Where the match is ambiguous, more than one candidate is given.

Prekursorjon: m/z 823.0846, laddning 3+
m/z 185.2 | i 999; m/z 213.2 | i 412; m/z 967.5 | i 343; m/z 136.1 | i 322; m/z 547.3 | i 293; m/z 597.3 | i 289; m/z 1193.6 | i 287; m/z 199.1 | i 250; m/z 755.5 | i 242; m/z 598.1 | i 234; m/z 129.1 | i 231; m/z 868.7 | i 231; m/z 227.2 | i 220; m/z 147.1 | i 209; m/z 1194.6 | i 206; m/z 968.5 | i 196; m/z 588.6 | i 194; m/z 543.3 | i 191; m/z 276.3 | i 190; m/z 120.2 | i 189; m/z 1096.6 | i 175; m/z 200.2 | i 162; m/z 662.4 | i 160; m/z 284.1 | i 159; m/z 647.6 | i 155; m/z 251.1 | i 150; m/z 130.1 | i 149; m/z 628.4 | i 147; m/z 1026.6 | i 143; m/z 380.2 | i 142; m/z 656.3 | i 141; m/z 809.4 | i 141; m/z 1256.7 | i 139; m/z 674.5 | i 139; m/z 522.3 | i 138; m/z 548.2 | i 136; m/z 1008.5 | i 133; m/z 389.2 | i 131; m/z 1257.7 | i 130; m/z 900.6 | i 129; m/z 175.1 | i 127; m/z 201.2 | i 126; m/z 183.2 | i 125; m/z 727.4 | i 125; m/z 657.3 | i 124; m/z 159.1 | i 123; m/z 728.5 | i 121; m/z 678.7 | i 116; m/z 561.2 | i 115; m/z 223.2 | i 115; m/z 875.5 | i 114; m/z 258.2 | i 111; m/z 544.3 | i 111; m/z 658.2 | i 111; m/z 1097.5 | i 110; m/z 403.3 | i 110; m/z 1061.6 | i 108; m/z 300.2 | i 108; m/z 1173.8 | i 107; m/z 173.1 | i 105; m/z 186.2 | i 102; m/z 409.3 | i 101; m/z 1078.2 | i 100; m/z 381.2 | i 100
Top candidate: VIYELHIGTFTPEGTFDSAIEK (0.99)
Chemical formula: C114H171N25O36
Monoisotopic mass: 2466.2319 Da
Precursor mass error: +0.0 ppm
Bond coverage: 14 of 21
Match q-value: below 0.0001
Source protein: Malto-oligosyltrehalose trehalohydrolase (treZ, I7G8P5)
Residues: 96-117
Organism: Mycolicibacterium smegmatis
Measured neutral mass: 2466.232 Da
Matched peaks:
m/z 120.2: imm F
m/z 136.1: imm Y
m/z 147.1: y1+
m/z 185.2: a2+
m/z 213.2: b2+
m/z 258.2: y2-H2O+
m/z 276.3: y2+
m/z 389.2: y3+
m/z 547.3: y5+
m/z 548.2: y5+ isotope
m/z 597.3: y11++
m/z 662.4: y6+
m/z 755.5: b6+
m/z 809.4: y7+
m/z 868.7: b7+
m/z 967.5: y9+
m/z 968.5: y9+ isotope
m/z 1008.5: b9-H2O+
m/z 1026.6: b9+
m/z 1096.6: y10+
m/z 1097.5: y10+ isotope
m/z 1173.8: b10+
m/z 1193.6: y11+
m/z 1194.6: y11+ isotope
m/z 1256.7: b11-H2O+
m/z 1257.7: b11-H2O+ isotope

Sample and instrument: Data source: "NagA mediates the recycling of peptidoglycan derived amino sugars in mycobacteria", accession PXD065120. The material is from Mycolicibacterium smegmatis. Conditions of this sample: material: whole cells; medium: Middlebrook 7H9; time: mid-exponential phase (OD600 0.8); genotype: wild type. Digest: trypsin. Mass spectrometer: Orbitrap Fusion. Fragment tolerance: 0.5 m/z.